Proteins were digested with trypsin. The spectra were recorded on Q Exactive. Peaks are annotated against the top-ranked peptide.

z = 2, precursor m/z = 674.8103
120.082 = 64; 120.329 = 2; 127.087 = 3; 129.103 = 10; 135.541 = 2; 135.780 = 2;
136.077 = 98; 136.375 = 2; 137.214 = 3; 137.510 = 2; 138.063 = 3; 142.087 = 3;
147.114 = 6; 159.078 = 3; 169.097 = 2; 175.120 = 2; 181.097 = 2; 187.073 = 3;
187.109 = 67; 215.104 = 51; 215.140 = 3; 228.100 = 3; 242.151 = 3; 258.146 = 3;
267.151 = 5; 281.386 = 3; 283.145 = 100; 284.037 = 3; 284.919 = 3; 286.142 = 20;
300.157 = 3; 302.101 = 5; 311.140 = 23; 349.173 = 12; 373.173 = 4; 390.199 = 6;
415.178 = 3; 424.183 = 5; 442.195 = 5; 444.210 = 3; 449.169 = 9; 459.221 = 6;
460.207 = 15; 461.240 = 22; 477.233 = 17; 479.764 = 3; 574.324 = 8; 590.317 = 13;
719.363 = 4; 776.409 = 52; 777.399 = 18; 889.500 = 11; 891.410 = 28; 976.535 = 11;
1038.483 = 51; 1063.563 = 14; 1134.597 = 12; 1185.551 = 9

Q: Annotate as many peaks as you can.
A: 147.114 = y1, 349.173 = y3, 477.233 = y4, 590.317 = y5, 719.363 = y6, 891.410 = y8, 1038.483 = y9, 1185.551 = y10, 311.140 = b2, 129.103 = y1-H2O, 459.221 = y4-H2O, 460.207 = y4-NH3, 283.145 = a2, 159.078 = internal GE-CO, 187.073 = internal GE, 242.151 = internal IQ, 300.157 = internal GEI, 302.101 = internal DGE, 444.210 = internal IQSD, 449.169 = internal FDGE, 120.082 = immonium F, 136.077 = immonium Y

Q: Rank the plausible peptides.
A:
1. YFFDGEIQSDK	99%